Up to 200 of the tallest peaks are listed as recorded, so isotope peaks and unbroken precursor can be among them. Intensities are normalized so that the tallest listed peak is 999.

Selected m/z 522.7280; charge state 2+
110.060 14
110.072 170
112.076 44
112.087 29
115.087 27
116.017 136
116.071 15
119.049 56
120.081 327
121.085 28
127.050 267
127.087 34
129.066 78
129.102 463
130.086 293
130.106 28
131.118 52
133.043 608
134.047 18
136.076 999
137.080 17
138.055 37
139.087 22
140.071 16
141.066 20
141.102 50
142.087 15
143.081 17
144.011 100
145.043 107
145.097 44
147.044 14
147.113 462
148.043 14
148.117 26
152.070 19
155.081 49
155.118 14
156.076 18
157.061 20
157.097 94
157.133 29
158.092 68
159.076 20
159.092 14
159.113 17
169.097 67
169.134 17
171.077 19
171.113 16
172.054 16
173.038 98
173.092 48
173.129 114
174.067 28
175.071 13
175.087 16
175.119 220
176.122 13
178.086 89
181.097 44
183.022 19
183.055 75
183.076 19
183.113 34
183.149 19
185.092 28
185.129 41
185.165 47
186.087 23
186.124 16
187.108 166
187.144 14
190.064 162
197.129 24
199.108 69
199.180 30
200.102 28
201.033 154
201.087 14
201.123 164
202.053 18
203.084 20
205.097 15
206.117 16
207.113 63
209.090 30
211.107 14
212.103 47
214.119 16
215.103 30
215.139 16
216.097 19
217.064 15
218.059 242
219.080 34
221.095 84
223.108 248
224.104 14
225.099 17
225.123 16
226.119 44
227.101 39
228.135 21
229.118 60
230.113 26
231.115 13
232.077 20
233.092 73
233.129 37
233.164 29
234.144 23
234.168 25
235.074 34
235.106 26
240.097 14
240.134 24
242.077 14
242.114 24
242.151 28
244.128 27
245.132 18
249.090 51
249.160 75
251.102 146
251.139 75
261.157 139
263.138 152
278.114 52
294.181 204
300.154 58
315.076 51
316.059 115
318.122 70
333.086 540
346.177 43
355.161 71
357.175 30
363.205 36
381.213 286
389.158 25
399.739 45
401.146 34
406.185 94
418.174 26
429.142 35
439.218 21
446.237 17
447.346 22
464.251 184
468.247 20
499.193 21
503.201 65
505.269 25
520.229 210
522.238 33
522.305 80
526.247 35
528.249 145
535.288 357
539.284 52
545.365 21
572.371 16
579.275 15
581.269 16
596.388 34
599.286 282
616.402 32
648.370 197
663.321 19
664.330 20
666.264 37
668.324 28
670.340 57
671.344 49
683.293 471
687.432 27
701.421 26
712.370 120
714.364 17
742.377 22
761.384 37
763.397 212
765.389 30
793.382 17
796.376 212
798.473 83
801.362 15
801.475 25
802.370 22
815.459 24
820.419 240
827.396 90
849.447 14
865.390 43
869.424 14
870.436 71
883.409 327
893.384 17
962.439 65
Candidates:
- C[+57.0215]GDLAM[+15.9949]SFK (0.99)
Mods: carbamidomethylation on C1 and oxidation on M6
Chemical formula: C43H69N11O15S2
Theoretical neutral mass: 1043.4416 Da
Error: -0.1 ppm
Explained intensity: 37%
Cleavages seen: 7 of 8
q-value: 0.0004
Neutral mass: 1043.441 Da
Order not shown by the fragments: C1-G2
Annotation: 120.08: immonium F, 121.09: immonium F M+1, 129.10: y1-H2O, 130.09: y1-NH3, 130.11: y1-H2O M+1, 133.04: a1, 134.05: a1 M+1, 147.11: y1, 148.12: y1 M+1, 190.06: a2, 218.06: b2, 294.18: y2, 300.15: int(DLA), 315.08: b3-H2O, 333.09: b3, 357.18: int(GDLA), 363.21: y3-H2O, 381.21: y3, 464.25: y4-CH4SO, 499.19: b5-H2O, 528.25: y4, 535.29: y5-CH4SO, 599.29: y5, 648.37: y6-CH4SO, 712.37: y6, 763.40: y7-CH4SO, 820.42: y8-CH4SO, 827.40: y7

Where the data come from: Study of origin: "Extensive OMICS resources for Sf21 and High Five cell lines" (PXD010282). Species in the dataset: Spodoptera frugiperda and Trichoplusia ni. Protease: trypsin. Where isotope peaks gave a fragment's charge, it was converted to its singly charged m/z.